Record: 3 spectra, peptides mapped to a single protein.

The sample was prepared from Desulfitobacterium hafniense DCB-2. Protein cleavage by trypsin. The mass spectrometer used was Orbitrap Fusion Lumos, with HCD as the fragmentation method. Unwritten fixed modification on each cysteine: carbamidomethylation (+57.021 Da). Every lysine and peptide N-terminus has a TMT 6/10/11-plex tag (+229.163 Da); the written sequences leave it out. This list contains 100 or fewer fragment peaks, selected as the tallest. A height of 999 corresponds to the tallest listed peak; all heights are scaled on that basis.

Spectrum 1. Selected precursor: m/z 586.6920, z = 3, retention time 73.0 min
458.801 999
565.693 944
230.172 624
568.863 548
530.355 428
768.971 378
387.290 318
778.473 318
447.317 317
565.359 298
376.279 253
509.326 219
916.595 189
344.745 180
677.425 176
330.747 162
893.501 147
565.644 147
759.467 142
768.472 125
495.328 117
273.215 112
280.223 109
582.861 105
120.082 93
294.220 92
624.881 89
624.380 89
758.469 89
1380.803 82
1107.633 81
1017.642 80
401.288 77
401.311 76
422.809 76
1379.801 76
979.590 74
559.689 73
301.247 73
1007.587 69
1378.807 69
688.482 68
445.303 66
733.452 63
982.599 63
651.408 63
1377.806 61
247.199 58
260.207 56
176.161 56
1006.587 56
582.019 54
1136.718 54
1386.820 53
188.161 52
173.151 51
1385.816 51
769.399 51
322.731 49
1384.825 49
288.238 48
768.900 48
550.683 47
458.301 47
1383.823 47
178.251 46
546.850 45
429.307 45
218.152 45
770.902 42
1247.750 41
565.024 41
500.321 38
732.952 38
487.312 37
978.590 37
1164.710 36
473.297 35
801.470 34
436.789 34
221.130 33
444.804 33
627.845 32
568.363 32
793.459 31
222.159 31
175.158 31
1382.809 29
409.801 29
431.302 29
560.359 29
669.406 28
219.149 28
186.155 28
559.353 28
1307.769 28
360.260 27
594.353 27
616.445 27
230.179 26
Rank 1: KTIDTFM(+15.99)AK
Estimated probability: 0.99
Marked peaks: 120.082 (imm F), 230.172 (cleaved tag), 294.220 (b1^2), 344.745 (b2^2), 376.279 (y1), 401.288 (b3^2), 429.307 (y2-H2O), 447.317 (y2), 458.801 (b4^2), 500.321 (b5-H2O^2), 509.326 (b5^2), 530.355 (y3-CH4SO), 565.359 (parent-CH4SO^3), 582.861 (b6^2), 594.353 (y3), 677.425 (y4-CH4SO), 688.482 (b2), 778.473 (y5-CH4SO), 893.501 (y6-CH4SO), 916.595 (b4), 1006.587 (y7-CH4SO), 1007.587 (y7-CH4SO 13C), 1017.642 (b5), 1107.633 (y8-CH4SO), 1136.718 (a6), 1164.710 (b6), 1247.750 (b7-CH4SO)

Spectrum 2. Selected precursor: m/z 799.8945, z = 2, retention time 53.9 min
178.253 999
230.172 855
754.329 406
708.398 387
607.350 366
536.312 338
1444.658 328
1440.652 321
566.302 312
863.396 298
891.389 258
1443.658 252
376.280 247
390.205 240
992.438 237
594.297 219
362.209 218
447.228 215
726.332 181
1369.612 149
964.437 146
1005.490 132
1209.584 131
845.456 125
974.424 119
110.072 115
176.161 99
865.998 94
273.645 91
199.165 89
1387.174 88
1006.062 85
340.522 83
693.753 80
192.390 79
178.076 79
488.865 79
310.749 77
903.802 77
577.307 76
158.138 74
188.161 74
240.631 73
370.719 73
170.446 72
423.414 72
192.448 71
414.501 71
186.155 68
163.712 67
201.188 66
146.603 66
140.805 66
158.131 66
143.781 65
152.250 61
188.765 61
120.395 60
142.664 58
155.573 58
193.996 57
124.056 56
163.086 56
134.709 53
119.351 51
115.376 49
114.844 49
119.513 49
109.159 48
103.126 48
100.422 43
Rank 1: CGFCHTACK
Estimated probability: 0.99
Marked peaks: 110.072 (imm H), 230.172 (cleaved tag), 362.209 (a1), 376.280 (y1), 390.205 (b1), 447.228 (b2), 536.312 (y2), 566.302 (a3), 594.297 (b3), 607.350 (y3), 708.398 (y4), 726.332 (a4), 754.329 (b4), 845.456 (y5), 863.396 (a5), 891.389 (b5), 964.437 (a6), 974.424 (b6-H2O), 992.438 (b6), 1005.490 (y6), 1209.584 (y8)

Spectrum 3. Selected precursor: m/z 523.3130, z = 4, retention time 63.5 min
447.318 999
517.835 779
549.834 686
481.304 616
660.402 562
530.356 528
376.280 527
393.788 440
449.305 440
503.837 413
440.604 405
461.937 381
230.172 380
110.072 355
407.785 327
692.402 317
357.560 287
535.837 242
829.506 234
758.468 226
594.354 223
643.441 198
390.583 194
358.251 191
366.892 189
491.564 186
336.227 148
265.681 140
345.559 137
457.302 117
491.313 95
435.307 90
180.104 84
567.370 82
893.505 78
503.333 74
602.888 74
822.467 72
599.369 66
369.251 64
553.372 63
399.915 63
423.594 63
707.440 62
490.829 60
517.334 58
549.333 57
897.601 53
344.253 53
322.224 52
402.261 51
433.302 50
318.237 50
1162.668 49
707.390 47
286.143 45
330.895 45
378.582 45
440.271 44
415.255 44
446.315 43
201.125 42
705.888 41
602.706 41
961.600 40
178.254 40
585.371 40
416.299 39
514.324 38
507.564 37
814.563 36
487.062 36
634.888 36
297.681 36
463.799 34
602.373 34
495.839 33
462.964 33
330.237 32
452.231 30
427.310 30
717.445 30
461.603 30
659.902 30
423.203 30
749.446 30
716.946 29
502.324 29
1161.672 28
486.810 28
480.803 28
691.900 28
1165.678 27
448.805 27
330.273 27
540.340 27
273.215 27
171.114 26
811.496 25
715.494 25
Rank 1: QKVM(+15.99)HVADLM(+15.99)AK
Estimated probability: 0.99
Marked peaks: 110.072 (imm H), 230.172 (cleaved tag), 265.681 (y3-CH4SO^2), 286.143 (VAD internal), 297.681 (y3^2), 330.237 (a1), 358.251 (b2^2), 366.892 (b5^3), 376.280 (y1), 399.915 (b6^3), 407.785 (b3^2), 423.203 (HVAD internal), 423.594 (b7^3), 447.318 (y2), 461.937 (b8^3), 481.304 (b4^2), 530.356 (y3-CH4SO), 549.834 (b5^2), 594.354 (y3), 599.369 (b6^2), 634.888 (b7^2), 643.441 (y4-CH4SO), 692.402 (b8^2), 707.440 (y4), 715.494 (b2), 758.468 (y5-CH4SO), 814.563 (b3), 822.467 (y5), 829.506 (y6-CH4SO), 893.505 (y6), 897.601 (b4-CH4SO), 961.600 (b4)

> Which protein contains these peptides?
Glycolate oxidase iron-sulfur subunit (Dhaf_4384, B8FVI7).

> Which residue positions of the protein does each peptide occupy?
CGFCHTACK (17-25), KTIDTFMAK (230-238), QKVMHVADLMAK (399-410).

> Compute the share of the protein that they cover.
7% of the sequence (30 out of 414 residues).